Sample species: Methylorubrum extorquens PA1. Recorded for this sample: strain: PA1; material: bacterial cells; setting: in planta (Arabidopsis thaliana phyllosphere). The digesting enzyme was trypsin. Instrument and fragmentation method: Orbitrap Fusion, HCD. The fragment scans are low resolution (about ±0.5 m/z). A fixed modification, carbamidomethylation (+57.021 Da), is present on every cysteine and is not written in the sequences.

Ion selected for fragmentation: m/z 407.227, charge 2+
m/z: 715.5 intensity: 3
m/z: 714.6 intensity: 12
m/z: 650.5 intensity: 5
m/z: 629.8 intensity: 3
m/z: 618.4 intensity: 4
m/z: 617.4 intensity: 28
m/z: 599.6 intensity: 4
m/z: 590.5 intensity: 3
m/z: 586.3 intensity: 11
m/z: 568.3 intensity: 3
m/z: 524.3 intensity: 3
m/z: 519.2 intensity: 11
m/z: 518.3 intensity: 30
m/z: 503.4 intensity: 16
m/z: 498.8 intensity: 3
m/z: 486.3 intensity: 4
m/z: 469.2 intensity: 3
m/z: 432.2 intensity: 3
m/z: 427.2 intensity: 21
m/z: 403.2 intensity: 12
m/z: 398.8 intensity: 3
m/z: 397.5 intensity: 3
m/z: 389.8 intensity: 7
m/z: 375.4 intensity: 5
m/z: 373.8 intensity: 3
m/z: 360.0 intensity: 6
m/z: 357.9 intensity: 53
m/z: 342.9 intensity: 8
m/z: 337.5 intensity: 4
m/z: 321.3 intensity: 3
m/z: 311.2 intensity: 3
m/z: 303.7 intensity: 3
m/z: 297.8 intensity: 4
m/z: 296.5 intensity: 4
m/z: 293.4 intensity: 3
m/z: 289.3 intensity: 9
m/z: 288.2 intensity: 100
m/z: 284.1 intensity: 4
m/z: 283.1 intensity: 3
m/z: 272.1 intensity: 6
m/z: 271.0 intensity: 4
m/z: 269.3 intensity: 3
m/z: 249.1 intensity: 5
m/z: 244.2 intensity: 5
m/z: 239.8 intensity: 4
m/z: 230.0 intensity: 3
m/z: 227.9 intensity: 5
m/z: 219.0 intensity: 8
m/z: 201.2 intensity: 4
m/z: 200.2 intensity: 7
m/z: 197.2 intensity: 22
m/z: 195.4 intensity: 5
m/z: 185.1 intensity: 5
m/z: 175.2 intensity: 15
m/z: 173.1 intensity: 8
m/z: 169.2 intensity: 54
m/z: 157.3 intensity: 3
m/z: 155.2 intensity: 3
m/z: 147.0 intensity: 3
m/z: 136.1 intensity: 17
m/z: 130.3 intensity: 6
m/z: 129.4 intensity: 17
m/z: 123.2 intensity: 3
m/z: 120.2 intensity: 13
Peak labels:
175.2  y1 +R
288.2  y2 +I
403.2  y3 +D
518.3  y4 +D
617.4  y5 +V
714.6  y6 +P
357.9  y6++
197.2  b2 +VP
169.2  a2
519.2  y4 M+1
618.4  y5 M+1
715.5  y6 M+1
Best hit: VPVDDIR
Confidence in the match: 99%
Also possible: none
PTMs: none; Chemical formula: C35H60N10O12; Intensity explained: 54%; Cleavages seen: 6 of 6; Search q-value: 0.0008; Order not fixed by the main ion series: none